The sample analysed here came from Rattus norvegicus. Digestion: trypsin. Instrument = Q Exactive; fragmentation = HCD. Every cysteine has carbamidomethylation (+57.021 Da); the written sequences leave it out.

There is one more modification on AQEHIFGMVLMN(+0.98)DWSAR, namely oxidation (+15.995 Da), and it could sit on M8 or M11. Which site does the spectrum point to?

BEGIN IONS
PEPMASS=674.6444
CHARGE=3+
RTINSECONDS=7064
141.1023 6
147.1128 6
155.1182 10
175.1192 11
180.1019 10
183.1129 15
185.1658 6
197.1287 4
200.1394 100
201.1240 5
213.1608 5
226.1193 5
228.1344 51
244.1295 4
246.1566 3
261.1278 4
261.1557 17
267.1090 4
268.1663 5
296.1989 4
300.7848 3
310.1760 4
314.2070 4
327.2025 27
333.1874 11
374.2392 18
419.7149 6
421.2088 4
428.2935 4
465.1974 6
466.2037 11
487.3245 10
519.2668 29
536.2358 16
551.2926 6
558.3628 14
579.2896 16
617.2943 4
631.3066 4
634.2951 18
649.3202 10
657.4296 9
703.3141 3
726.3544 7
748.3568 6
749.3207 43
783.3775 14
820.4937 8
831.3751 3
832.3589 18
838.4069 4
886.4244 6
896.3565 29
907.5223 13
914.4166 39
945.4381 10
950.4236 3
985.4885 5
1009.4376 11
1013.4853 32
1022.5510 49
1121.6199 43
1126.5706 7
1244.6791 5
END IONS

The site is M11: AQEHIFGMVLM(+15.99)N(+0.98)DWSAR. M11 fits y7+ at 896.3565, b8+ at 914.4166 and b9+ at 1013.4853; the alternative, M8, fails to.

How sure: very strong
Fragment assignments: 175.12 y1+ | 246.16 y2+ | 333.19 y3+ | 519.27 y4+ | 634.30 y5+ | 749.32 y6+ | 896.36 y7+ | 1009.44 y8+ | 466.20 b4+ | 579.29 b5+ | 726.35 b6+ | 783.38 b7+ | 914.42 b8+ | 1013.49 b9+ | 1126.57 b10+ | 832.36 y7-CH4SO+ | 945.44 y8-CH4SO+ | 551.29 a5+ | 886.42 a8+ | 985.49 a9+